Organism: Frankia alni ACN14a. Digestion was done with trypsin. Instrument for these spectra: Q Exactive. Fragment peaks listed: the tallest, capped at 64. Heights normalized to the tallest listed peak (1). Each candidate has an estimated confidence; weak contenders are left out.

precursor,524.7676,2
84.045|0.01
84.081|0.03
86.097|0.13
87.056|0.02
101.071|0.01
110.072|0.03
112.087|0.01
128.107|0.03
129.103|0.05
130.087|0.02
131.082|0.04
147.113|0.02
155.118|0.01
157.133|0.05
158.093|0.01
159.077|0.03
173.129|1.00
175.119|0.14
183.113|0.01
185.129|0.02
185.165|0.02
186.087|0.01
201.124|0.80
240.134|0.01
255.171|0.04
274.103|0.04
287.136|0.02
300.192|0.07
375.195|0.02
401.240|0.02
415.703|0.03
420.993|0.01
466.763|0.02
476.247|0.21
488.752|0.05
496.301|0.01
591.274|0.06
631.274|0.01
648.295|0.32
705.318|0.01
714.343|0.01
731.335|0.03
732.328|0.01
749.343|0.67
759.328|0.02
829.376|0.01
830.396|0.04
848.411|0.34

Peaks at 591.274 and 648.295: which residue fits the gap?
The match is glycine (G): gap 57.021, residue mass 57.021.

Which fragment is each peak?
y1 +R 175.119
y3 +AE 375.195
y4 +T 476.247
y5 +D 591.274
y6 +G 648.295
y7 +T 749.343
y8 +V 848.411
b2 +SL 201.124
b3 +V 300.192
b4 +T 401.240
y1-NH3 158.093
y2-NH3 287.136
y6-NH3 631.274
y7-H2O 731.335
y8-H2O 830.396
y8-H2O++ 415.703
b2-H2O 183.113
a2 173.129
internal TG-CO 131.082
internal TG 159.077
internal TGD 274.103
imm. E-H2O 84.045
imm. L/I 86.097
imm. R-NH3 112.087

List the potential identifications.
SLVTGDTAER, very high, 99%

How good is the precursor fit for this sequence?
The error is +0.9 ppm, given a calculated m/z of 524.7671.